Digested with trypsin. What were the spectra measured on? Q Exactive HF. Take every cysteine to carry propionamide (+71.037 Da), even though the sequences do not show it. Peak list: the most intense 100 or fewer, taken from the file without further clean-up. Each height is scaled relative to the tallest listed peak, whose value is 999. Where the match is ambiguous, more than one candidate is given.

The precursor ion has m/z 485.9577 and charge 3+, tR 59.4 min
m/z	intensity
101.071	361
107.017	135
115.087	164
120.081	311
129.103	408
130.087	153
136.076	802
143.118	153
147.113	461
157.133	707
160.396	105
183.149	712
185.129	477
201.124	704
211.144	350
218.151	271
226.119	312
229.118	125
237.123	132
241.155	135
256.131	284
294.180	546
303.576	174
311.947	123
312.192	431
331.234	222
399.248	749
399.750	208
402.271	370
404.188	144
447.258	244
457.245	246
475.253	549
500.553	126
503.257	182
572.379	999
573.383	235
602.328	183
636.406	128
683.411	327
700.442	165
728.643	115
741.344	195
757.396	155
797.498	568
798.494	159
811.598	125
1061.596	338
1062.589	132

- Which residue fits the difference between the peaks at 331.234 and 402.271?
  Observed 71.037, residue mass 71.037, matched to alanine (A).

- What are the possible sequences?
  LAPITYPQGLALAK
Confidence in the match: firm

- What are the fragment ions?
  101.071,immonium Q
129.103,y1-18
130.087,y1-17
136.076,immonium Y
147.113,y1
157.133,a2
183.149,int(PI-28)
185.129,b2
201.124,y2-17
211.144,int(PI)
218.151,y2
226.119,int(PQ)
294.180,int(PIT-18)
312.192,int(PIT)
331.234,y3
399.248,y8(2+)
399.750,y8(2+) M+1
402.271,y4
475.253,int(PITY)
572.379,y6
573.383,y6 M+1
683.411,y7-17
700.442,y7
797.498,y8
1061.596,y10

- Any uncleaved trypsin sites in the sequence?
  It has none.